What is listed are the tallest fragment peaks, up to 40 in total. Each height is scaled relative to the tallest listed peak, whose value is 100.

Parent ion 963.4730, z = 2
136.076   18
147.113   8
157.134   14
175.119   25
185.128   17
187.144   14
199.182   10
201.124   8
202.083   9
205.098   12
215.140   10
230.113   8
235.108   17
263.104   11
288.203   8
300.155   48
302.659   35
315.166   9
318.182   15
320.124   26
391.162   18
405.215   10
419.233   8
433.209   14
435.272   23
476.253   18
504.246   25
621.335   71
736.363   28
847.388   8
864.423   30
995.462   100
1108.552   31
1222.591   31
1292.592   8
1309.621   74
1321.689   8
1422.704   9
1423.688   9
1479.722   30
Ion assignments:
  175.12 y1 +R
  288.20 y2 +L
  435.27 y3 +F
  621.34 y5 +GE
  736.36 y6 +D
  864.42 y7 +Q
  995.46 y8 +M
  1108.55 y9 +I
  1222.59 y10 +N
  1309.62 y11 +S
  1422.70 y12 +L
  1479.72 y13 +G
  185.13 b2 +IA
  300.16 b3 +D
  504.25 b5 +FG
  847.39 y7-NH3
  1292.59 y11-NH3
  157.13 a2
  476.25 a5
  201.12 int. LS
  202.08 int. SN
  205.10 int. FG
  235.11 int. DF-CO
  263.10 int. DF
  315.17 int. LSN
  318.18 int. FGL
  320.12 int. DFG
  391.16 int. ADFG
  405.22 int. FGLS
  433.21 int. DFGL
Potential peptides:
#1 IADFGLSNIMQDGEFLR: confident, 99%
Monoisotopic mass: 1924.9353 Da
Precursor mass error: -2.0 ppm
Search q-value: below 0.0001
Measured neutral mass: 1924.931 Da

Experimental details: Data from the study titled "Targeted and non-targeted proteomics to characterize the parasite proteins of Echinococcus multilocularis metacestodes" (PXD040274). The sample material stems from Echinococcus multilocularis. Experimental condition: material: metacestode vesicle tissue; method: nanoLC C18, Q Exactive, data-dependent label-free. The sample was digested using trypsin. The data were collected using HCD fragmentation.